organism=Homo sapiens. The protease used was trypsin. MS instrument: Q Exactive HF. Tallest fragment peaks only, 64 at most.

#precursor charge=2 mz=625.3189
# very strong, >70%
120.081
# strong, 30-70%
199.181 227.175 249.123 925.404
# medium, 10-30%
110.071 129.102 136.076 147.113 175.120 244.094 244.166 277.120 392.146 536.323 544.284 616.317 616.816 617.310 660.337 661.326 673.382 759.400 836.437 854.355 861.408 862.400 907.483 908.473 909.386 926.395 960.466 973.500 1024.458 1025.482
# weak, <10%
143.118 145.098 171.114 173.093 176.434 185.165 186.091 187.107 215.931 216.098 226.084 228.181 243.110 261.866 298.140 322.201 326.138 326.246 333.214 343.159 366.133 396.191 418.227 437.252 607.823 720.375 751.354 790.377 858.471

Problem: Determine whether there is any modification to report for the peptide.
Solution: None.

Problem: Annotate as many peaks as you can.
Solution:
y1 +R 175.120
y3 +VY 437.252
y4 +V 536.323
y5 +H 673.382
y6 +Y 836.437
y7 +A 907.483
b2 +QD 244.094
b3 +V 343.159
b2-H2O 226.084
b3-NH3 326.138
b4-H2O 396.191
a2 216.098
precursor-H2O++ 616.317
immonium H 110.071
immonium Y 136.076

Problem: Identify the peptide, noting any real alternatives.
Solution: QDVAYHVVYR
Probability correct: 99%

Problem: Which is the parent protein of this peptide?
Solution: Xylosyl- and glucuronyltransferase LARGE2 (LARGE2, Q8N3Y3), residues 485 to 494.

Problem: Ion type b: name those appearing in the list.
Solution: b2 and b3.

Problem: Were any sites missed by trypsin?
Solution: No missed sites.

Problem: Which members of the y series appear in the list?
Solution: y1, y3, y4, y5, y6 and y7.